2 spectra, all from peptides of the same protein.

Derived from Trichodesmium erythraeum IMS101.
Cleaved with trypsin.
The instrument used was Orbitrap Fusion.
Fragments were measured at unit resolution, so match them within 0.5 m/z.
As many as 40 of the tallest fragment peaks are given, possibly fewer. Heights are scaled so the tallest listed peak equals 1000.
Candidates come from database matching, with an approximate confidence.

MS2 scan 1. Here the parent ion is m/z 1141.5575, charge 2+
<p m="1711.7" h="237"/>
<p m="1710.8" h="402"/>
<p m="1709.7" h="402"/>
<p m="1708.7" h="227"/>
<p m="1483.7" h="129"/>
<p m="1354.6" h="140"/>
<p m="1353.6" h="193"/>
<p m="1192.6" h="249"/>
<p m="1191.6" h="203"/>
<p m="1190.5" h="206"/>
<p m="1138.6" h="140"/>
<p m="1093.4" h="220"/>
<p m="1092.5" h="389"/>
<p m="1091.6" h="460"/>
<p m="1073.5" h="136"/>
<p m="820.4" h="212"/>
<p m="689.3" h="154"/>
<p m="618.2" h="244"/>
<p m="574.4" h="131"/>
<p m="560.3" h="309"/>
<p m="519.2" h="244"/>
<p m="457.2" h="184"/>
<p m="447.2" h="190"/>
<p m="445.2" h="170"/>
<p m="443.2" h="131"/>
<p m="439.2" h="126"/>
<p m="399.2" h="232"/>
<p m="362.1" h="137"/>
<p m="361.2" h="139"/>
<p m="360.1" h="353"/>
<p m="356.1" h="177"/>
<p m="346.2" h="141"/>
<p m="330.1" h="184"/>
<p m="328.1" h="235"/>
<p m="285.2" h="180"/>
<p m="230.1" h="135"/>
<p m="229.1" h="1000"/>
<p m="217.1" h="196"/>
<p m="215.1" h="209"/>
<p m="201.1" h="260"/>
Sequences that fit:
- VEMITPEEYVGTLMELGQSR: 0.99
Annotated peaks: a2 at 201.1; b2 at 229.1; b3 at 360.1; a4 at 445.2; y4 at 447.2; y5 at 560.3; b5 at 574.4; y6 at 689.3; y7 at 820.4; y10-H2O at 1073.5; y10 at 1091.6; y11 at 1190.5; y12 at 1353.6; y12 M+1 at 1354.6; y15 at 1708.7

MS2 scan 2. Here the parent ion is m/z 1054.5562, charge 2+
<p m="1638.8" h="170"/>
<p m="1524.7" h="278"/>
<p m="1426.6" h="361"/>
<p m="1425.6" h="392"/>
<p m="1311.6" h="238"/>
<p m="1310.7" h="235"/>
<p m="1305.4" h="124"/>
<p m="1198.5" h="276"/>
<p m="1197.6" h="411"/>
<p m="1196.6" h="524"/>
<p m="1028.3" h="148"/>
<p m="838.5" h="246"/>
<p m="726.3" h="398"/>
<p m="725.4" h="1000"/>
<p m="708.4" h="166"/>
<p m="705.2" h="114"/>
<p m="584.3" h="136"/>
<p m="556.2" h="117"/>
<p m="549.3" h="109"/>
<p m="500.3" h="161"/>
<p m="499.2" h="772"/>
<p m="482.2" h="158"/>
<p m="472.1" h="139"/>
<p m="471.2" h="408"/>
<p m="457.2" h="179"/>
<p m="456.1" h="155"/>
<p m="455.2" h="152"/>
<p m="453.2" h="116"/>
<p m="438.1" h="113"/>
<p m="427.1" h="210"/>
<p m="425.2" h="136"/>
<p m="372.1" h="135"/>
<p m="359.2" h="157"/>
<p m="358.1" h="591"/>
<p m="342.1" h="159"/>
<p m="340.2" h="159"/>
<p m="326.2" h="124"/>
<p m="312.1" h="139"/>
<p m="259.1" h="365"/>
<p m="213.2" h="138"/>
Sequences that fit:
- EEVILVDNPNFLPEPNLR: 0.99
Annotated peaks: b2 at 259.1; b3-H2O at 340.2; b3 at 358.1; b3 M+1 at 359.2; b4-H2O at 453.2; b4 at 471.2; b4 M+1 at 472.1; y4-NH3 at 482.2; y4 at 499.2; y4 M+1 at 500.3; a5 at 556.2; b5 at 584.3; y6-NH3 at 708.4; y6 at 725.4; y6 M+1 at 726.3; y7 at 838.5; y10 at 1196.6; y10 M+1 at 1197.6; y11 at 1310.7; y11 M+1 at 1311.6; y12 at 1425.6; y12 M+1 at 1426.6; y13 at 1524.7

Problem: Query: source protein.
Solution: Elongation factor 4 (lepA, Q112D2).

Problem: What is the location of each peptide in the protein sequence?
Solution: EEVILVDNPNFLPEPNLR (384-401), VEMITPEEYVGTLMELGQSR (411-430).

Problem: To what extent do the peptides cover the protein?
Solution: 38 of 601 residues (6%).